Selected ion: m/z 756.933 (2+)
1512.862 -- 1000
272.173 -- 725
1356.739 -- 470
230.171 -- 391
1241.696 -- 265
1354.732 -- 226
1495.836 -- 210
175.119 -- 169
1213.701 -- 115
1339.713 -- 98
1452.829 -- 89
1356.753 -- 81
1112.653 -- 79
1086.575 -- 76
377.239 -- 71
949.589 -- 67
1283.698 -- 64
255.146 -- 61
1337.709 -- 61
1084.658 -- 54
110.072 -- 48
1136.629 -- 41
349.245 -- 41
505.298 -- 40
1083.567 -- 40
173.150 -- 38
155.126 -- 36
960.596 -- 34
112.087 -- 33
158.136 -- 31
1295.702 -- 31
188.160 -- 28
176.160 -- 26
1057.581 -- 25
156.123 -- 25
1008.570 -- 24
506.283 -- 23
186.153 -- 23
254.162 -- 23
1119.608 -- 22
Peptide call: [TMT6plex]-FQSK[TMT6plex]YEPR, confident, 99%
Calculated mass: 1511.8502 Da; Intensity explained: 64%; Organism: Homo sapiens; Precursor neutral mass: 1511.851 Da; Order not fixed by the main ion series: S3-K4
Explained peaks:
- 112.087: imm(R-NH3)
- 175.119: y1
- 230.171: intact tag
- 254.162: y2-H2O
- 255.146: y2-NH3
- 272.173: y2
- 349.245: a1
- 377.239: b1
- 505.298: b2
- 949.589: b4
- 1008.570: y6
- 1084.658: a5
- 1112.653: b5
- 1119.608: y7-NH3
- 1136.629: y7
- 1213.701: a6
- 1241.696: b6
- 1512.862: parent

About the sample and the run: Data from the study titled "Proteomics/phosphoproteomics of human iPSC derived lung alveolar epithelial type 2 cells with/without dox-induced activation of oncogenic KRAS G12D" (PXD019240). The origin of the sample is Homo sapiens. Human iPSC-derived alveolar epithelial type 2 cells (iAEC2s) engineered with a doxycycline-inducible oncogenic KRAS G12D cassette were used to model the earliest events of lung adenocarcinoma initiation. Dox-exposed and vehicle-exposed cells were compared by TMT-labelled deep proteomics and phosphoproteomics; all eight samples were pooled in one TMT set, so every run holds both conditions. The sample was digested using trypsin. Instrument for these spectra: Q Exactive HF-X. The software merged each recognised isotope cluster into one peak at charge 1.